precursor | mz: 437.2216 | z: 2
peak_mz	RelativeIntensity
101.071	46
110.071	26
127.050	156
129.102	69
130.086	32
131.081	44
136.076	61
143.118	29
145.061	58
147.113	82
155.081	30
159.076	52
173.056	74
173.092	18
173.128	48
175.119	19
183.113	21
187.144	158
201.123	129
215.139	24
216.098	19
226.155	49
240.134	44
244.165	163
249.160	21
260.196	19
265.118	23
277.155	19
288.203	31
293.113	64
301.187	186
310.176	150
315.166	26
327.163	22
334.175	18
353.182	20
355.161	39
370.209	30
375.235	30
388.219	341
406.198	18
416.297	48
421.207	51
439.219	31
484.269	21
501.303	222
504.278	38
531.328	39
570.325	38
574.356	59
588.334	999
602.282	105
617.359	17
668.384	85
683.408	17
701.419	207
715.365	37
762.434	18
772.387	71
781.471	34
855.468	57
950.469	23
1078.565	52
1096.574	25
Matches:
- TGLYEYK (firm, 99%)
Elemental formula: C41H60N8O13; Theoretical neutral mass: 872.4280 Da; Mass error: +0.8 ppm; Matched intensity: 20%; Backbone bonds with an ion: 6 of 6; Residues whose order the peaks leave open: none
Peaks accounted for:
  129.102 y1-H2O
  130.086 y1-NH3
  131.081 a2
  136.076 immonium Y
  147.113 y1
  159.076 b2
  244.165 a3
  310.176 y2
  421.207 y3-H2O
  439.219 y3
  602.282 y4
  715.365 y5
  772.387 y6

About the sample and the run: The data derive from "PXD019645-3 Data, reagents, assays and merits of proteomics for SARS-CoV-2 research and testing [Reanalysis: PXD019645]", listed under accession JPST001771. The sample: material: cells. The enzyme used for digestion was trypsin. Recorded on Orbitrap Fusion Lumos.